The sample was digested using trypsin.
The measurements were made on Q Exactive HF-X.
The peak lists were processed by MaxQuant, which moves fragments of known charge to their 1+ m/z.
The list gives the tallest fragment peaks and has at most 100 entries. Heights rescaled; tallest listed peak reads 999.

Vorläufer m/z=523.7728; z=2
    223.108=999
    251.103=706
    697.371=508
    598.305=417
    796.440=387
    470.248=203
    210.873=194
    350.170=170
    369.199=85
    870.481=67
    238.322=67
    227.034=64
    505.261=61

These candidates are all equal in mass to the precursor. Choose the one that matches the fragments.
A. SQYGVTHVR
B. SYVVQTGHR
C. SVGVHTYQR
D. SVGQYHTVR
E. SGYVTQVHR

SYVVQTGHR, listed as B. Matched b and y ions by option: 0 for A, 7 for B, 0 for C, 0 for D and 0 for E.

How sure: secure, 99%
Explained peaks: y3 +GHR = 369.199 | y4 +T = 470.248 | y5 +Q = 598.305 | y6 +V = 697.371 | y7 +V = 796.440 | b2 +SY = 251.103 | b3 +V = 350.170 | a2 = 223.108